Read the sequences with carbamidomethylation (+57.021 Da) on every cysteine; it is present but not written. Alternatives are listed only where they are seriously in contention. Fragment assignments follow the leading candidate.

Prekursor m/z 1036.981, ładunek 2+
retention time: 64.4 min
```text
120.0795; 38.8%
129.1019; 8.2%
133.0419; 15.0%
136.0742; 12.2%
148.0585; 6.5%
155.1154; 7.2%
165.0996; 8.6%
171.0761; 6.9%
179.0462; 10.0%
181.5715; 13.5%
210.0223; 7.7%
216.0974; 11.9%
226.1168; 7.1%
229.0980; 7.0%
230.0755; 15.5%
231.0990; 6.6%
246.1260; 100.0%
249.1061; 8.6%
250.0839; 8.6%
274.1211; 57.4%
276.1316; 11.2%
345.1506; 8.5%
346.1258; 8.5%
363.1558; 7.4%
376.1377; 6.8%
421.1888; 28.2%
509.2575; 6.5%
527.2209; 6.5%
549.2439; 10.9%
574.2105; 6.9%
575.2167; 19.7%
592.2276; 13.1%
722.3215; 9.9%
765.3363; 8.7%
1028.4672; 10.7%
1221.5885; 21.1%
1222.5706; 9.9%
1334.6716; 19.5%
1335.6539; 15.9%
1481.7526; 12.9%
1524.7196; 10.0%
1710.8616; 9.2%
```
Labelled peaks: {"120.08": "F immonium", "133.04": "a1+", "148.06": "y1+", "216.10": "internal-QS", "230.08": "internal-ND", "231.10": "y2-H2O+", "246.13": "a2+", "249.11": "y2+", "274.12": "b2+", "276.13": "internal-FQ", "346.13": "y3-NH3+", "363.16": "y3+", "421.19": "b3+", "549.24": "b4+", "574.21": "y5-H2O+", "592.23": "y5+", "765.34": "b6+", "1028.47": "parent-NH3++", "1221.59": "b10+", "1334.67": "b11+", "1481.75": "b12+", "1524.72": "y13+"}
Candidates, best first: {"CLFQSETKNLLFNDNTE": 0.99}
PTMs: only the fixed ones; Elemental formula: C89H137N23O32S; Protein: Lactotransferrin (LTF, P02788); Organism: Homo sapiens; Order not fixed by the main ion series: C1-L2, S5-E6, T7-L10, N13-D14

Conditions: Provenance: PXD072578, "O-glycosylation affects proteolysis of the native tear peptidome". Organism(s): Homo sapiens. The sample: material: tear fluid; extract: endogenous peptides (10 kDa filtrate). No enzymatic digestion preceded the measurement of these peptides. Mass spectrometer: Orbitrap Eclipse. Fragmentation method: HCD.